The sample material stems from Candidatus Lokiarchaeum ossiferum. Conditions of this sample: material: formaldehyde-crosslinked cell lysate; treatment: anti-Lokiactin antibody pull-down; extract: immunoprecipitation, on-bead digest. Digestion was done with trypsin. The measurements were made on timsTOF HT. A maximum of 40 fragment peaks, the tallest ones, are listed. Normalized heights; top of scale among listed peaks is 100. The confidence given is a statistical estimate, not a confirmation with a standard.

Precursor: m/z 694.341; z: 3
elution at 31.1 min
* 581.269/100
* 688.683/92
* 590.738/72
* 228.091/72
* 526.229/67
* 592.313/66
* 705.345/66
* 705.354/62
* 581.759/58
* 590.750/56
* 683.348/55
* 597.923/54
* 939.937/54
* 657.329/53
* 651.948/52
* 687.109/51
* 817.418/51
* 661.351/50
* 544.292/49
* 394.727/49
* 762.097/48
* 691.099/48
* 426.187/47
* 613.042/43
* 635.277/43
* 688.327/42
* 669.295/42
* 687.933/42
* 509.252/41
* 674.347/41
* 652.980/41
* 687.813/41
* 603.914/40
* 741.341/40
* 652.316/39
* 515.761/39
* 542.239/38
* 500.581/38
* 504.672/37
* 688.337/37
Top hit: RDEHPTDEAELVKLEDGK
Chance of being right: 90%
Runners-up: -
Modifications: none | Calculated mass: 2080.0073 Da | Intensity explained: 15% | Cleavages seen: 5 of 17 | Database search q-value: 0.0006 | Organism: Candidatus Lokiarchaeum
Interpreted peaks:
394.73	y7^2
426.19	b7^2
526.23	b9^2
590.75	b10^2
688.34	precursor-H2O^3
817.42	b14^2